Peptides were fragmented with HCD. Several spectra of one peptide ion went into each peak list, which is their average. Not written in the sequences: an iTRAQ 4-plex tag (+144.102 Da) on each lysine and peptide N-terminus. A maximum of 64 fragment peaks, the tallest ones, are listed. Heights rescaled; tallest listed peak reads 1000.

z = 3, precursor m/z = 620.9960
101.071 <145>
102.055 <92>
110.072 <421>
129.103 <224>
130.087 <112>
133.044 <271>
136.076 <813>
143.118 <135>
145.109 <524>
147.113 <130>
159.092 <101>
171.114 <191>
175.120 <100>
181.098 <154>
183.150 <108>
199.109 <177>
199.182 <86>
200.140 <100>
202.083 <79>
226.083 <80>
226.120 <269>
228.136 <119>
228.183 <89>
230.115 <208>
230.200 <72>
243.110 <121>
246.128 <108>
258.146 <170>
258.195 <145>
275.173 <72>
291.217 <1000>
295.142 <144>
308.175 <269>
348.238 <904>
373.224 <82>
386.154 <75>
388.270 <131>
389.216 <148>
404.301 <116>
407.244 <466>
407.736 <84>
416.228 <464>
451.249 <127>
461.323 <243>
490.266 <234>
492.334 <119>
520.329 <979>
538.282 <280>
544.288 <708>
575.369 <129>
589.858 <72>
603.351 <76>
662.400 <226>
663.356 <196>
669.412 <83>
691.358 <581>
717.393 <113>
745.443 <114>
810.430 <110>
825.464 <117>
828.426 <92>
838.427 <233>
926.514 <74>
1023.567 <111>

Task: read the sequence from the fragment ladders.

With a charge of 3+, the precursor at m/z 620.9960 amounts to 1859.966 Da as a neutral molecule.

y series | from C-terminus | start H2O + H+ (19.018):
y1 291.217: +272.199 = K(+144.10)
y2 348.238: +57.021 = G
y3 461.323: +113.085 = L/I
y4 575.369: +114.046 = N
y5 662.400: +87.031 = S
y6 825.464: +163.064 = Y
y7 926.514: +101.050 = T
y8 1023.567: +97.053 = P
Remaining mass between the last y ion and MH+: 837.41 = an unassigned stretch

b ladder as read from the N-terminus, with a proton (1.007) as the base:
b? 416.228: +415.221 = a mass that would fit D + R, after taking off the terminal +144.10
b? 544.288: +128.060 = Q
b? 691.358: +147.070 = F
b? 838.427: +147.069 = F

Combined: [415.221]QFFPTYSNLGK. These steps give only the mass of each gap. Each L may be isoleucine.

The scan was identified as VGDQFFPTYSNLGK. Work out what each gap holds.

415.221: [+144.1021]-VGD, 415.219 by calculation
Its calculated mass is 1859.966 Da, and the precursor gives 1859.966.

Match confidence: very strong, 99%
Fragment annotation: 291.217 [y1] | 348.238 [y2] | 136.076 [immonium Y] | 544.288 [b4] | 691.358 [b5] | 145.109 [cleaved tag] | 416.228 [b3] | 461.323 [y3] | 838.427 [b6] | 662.400 [y5] | 663.356 [a5] | 101.071 [immonium Q] | 575.369 [y4] | 825.464 [y6] | 1023.567 [y8] | 810.430 [a6] | 926.514 [y7]